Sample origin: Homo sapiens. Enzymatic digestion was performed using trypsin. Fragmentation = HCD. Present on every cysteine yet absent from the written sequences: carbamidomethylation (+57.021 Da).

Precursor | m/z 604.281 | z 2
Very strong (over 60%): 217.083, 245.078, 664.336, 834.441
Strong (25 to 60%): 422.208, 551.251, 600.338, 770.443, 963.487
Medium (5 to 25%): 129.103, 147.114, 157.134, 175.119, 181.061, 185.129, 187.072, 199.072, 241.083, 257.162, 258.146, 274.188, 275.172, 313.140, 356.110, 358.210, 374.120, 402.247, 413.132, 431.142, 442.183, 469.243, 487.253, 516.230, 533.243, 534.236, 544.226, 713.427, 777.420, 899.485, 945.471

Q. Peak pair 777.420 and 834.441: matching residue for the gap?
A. The two peaks differ by 57.021; this matches glycine (G), residue mass 57.021.

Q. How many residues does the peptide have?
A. 10 residues long.

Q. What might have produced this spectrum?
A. DEEGLLEM[+15.9949]QK
ID confidence: firm

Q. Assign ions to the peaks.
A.
mz,ion
147.114,y1
275.172,y2
422.208,y3
551.251,y4
664.336,y5
777.420,y6
834.441,y7
963.487,y8
245.078,b2
374.120,b3
431.142,b4
544.226,b5
129.103,y1-H2O
257.162,y2-H2O
258.146,y2-NH3
358.210,y3-CH4SO
487.253,y4-CH4SO
533.243,y4-H2O
600.338,y5-CH4SO
770.443,y7-CH4SO
899.485,y8-CH4SO
945.471,y8-H2O
356.110,b3-H2O
413.132,b4-H2O
217.083,a2
516.230,a5
187.072,internal EG

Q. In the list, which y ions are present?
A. y1, y2, y3, y4, y5, y6, y7 and y8.

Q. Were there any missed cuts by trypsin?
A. No, none.

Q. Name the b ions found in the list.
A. b2, b3, b4 and b5.